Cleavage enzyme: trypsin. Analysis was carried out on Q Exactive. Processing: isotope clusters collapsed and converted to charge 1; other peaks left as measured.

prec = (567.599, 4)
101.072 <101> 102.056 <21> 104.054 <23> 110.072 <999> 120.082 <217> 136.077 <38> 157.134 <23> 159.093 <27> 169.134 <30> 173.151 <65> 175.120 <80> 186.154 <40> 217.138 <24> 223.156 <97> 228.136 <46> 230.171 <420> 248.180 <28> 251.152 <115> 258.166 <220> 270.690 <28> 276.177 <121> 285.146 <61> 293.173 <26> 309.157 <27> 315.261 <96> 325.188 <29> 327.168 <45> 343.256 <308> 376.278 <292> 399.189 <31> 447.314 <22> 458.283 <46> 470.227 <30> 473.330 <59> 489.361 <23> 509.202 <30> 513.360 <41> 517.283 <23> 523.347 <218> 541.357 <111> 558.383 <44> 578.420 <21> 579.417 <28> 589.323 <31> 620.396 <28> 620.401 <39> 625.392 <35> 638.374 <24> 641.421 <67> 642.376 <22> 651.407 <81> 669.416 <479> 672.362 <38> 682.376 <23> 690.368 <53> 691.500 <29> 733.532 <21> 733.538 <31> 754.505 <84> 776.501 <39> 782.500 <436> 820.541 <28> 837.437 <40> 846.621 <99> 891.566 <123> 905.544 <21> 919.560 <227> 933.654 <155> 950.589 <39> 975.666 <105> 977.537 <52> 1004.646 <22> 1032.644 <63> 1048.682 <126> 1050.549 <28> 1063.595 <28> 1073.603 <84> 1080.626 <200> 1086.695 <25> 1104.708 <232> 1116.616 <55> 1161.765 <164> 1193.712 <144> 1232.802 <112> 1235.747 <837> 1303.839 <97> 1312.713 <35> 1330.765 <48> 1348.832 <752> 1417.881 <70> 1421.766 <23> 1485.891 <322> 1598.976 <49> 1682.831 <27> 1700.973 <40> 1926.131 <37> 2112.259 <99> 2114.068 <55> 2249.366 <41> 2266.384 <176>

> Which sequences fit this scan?
1) (tmt)-LPTQLHLMEELK(tmt)K(tmt) | confident

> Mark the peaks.
376.278 is y1 | 733.532 is y2 | 846.621 is y3 | 975.666 is y4 | 1104.708 is y5 | 1235.747 is y6 | 1348.832 is y7 | 1485.891 is y8 | 1598.976 is y9 | 343.256 is b1 | 541.357 is b3 | 669.416 is b4 | 782.500 is b5 | 919.560 is b6 | 1032.644 is b7 | 1421.766 is b10 | 1086.695 is y5-H2O | 905.544 is y11-H2O^2 | 523.347 is b3-H2O | 651.407 is b4-H2O | 315.261 is a1 | 513.360 is a3 | 641.421 is a4 | 754.505 is a5 | 891.566 is a6 | 1004.646 is a7 | 223.156 is int LH-CO | 251.152 is int LH | 309.157 is int PTQ-H2O | 327.168 is int PTQ | 101.072 is immonium Q | 102.056 is immonium E | 104.054 is immonium M | 110.072 is immonium H | 230.171 is whole tag

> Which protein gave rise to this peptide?
Signal recognition particle receptor FtsY (ftsY, Q0KEQ7), residues 279 to 291.